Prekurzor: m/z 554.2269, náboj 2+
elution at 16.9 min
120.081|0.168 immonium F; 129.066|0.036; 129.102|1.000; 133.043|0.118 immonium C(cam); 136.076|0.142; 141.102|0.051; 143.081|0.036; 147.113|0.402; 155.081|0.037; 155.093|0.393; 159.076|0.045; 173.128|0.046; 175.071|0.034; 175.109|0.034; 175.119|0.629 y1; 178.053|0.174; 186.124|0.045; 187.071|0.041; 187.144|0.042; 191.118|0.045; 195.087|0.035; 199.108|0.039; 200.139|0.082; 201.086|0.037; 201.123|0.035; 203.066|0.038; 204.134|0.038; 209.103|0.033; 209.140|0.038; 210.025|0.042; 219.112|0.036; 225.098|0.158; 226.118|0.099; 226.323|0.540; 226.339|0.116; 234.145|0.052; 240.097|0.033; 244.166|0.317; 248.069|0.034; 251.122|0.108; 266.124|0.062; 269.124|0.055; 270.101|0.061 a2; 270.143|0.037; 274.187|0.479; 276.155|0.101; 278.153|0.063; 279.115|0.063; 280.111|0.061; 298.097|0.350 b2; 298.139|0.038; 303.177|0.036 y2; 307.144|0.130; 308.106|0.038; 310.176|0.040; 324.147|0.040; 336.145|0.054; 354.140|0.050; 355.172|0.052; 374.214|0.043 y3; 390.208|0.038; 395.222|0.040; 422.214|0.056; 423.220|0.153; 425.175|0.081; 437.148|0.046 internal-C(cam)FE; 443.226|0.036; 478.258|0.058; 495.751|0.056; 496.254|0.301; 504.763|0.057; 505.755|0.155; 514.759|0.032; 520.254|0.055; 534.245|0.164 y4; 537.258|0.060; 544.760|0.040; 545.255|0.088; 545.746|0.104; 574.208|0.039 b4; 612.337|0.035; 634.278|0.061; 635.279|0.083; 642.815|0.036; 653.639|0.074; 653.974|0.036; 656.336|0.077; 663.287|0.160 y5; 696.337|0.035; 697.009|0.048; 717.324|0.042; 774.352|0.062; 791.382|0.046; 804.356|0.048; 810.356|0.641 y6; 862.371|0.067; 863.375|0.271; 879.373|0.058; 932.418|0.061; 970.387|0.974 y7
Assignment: HC(cam)FEC(cam)AQR
Confidence: very high, 99%
Molecular formula: C44H66N16O14S2
Mass error: +0.6 ppm
Explained intensity: 29%
Cleavages seen: 7 of 7
Residues whose order the peaks leave open: none

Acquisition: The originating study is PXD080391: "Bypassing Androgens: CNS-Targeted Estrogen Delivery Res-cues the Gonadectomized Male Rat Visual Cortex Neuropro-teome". In terms of species, the sample is from Rattus norvegicus. Sample details: strain: Brown Norway; material: visual cortex; treatment: orchiectomy. The proteins underwent trypsin digestion. Mass spectrometer: Orbitrap Exploris 480.